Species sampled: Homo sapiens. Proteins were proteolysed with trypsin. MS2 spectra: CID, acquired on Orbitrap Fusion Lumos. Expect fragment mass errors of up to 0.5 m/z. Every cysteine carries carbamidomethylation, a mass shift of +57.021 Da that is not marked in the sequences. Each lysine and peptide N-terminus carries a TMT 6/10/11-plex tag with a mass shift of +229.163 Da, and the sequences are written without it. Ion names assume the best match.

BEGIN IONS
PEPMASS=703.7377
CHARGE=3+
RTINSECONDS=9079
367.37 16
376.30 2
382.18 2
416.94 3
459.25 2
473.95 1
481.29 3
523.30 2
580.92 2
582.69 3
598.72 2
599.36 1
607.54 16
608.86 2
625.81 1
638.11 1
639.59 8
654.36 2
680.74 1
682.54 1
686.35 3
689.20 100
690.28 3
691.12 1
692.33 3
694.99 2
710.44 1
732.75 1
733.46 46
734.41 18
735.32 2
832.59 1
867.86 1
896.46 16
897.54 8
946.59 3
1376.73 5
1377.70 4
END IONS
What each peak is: 367.37 -> y4 2+, 376.30 -> y1, 416.94 -> y5 2+, 523.30 -> y2, 607.54 -> y9 2+, 639.59 -> b9 2+, 689.20 -> b10 2+, 692.33 -> b4-H2O, 710.44 -> b4, 733.46 -> y4, 734.41 -> y4 isotope, 896.46 -> b5, 897.54 -> b5 isotope, 946.59 -> y6, 1376.73 -> b10, 1377.70 -> b10 isotope
Peptide call: YGFLWPGLNVPLM[+15.9949]K
Probability correct: 0.99
Calculated mass: 2108.1898 Da | Intensity explained: 87% | Cleavages seen: 7 of 13 | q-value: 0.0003 | Species: Homo sapiens